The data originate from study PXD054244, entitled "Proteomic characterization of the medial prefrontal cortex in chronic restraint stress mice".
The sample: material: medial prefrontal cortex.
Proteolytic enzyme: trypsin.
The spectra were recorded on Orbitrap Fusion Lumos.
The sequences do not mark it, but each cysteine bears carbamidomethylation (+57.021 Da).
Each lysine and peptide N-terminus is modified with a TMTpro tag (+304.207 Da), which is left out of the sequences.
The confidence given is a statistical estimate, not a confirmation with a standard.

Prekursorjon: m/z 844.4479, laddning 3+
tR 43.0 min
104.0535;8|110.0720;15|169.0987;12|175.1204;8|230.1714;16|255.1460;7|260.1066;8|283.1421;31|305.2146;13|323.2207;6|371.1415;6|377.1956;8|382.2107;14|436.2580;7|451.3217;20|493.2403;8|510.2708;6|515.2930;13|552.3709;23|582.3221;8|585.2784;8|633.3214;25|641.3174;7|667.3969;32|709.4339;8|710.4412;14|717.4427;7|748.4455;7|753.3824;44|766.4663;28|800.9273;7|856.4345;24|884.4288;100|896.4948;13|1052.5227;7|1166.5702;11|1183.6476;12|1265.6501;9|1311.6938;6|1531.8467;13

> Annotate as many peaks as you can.
884.4288 b7
753.3824 b6
667.3969 y3
283.1421 PAN internal
766.4663 y4
856.4345 a7
552.3709 y2
451.3217 y1
382.2107 PANV internal
305.2146 tag ion
169.0987 PA internal
1166.5702 b10
104.0535 immonium M
260.1066 QM internal
582.3221 b3
1052.5227 b9
510.2708 PANVQ internal

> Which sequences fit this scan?
GGYGGGMPANVQMQLVDTK
Reliability: 99%

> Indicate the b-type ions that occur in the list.
b3, b6, b7, b9 and b10.

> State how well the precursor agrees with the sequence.
Using the theoretical m/z of 844.4462, one obtains an error of +2.0 ppm.